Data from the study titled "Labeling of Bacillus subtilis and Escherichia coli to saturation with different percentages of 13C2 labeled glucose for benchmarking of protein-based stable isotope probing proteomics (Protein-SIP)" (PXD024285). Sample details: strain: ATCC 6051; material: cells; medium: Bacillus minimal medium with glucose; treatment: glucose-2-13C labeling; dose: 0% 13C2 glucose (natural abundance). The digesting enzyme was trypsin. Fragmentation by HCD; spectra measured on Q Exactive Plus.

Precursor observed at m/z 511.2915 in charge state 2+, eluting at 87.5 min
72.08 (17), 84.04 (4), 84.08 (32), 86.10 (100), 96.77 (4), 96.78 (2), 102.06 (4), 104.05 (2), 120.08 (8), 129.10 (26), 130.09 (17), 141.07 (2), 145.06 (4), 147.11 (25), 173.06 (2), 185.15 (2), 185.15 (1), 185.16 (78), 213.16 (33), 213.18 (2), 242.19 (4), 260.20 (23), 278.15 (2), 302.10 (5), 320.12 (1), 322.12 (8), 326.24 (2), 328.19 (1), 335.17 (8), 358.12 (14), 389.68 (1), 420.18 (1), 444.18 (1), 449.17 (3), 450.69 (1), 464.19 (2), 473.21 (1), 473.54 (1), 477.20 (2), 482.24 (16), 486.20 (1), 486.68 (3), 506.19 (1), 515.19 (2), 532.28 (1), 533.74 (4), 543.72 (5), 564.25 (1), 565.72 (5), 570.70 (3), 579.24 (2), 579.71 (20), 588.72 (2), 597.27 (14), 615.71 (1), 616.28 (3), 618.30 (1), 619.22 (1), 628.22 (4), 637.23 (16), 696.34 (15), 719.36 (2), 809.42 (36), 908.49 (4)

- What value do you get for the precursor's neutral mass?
  A neutral mass of 1020.568 Da follows from (m/z − 1.00728) × 2.

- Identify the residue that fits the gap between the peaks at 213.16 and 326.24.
  Subtraction gives 113.08, which matches the residue mass of leucine or isoleucine (L/I) (113.08).

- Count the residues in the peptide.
  The peptide has 9 residues.

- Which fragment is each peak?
  * 147.11 = y1
* 278.15 = y2
* 335.17 = y3
* 482.24 = y4
* 597.27 = y5
* 696.34 = y6
* 809.42 = y7
* 908.49 = y8
* 213.16 = b2
* 326.24 = b3
* 129.10 = y1-H2O
* 130.09 = y1-NH3
* 185.16 = a2
* 320.12 = int DFG
* 328.19 = int LVD
* 72.08 = V immonium
* 84.08 = K-NH3 immonium
* 86.10 = L/I immonium
* 104.05 = M immonium
* 120.08 = F immonium

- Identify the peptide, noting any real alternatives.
  - IVLVDFGMK	99%

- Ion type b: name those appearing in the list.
  b2 and b3.